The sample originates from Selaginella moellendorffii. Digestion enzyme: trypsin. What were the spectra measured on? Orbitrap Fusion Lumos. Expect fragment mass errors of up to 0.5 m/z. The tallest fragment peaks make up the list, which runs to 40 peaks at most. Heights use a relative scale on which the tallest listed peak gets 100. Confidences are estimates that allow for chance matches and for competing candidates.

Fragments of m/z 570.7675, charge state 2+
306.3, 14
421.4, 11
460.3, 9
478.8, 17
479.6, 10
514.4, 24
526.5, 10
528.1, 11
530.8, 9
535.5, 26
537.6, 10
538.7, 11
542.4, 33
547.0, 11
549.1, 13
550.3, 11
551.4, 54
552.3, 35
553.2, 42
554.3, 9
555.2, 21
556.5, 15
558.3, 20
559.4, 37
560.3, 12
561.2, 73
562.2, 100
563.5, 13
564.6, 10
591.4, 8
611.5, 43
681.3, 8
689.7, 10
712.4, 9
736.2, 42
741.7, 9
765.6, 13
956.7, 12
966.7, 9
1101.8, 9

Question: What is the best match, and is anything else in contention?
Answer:
* ALDDHEIGDR: 0.99

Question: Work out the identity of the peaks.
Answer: 421.4 [y7²⁺], 460.3 [y4], 478.8 [y8²⁺], 535.5 [y9²⁺], 562.2 [parent-H2O²⁺], 681.3 [b6]

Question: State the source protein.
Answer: PDZ domain-containing protein (SELMODRAFT_407040, D8R3Q6), residues 340 to 349.

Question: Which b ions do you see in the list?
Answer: b6.

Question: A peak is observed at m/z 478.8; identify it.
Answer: m/z 478.8 is y8²⁺: the last 8 residues (DDHEIGDR), charge 2+.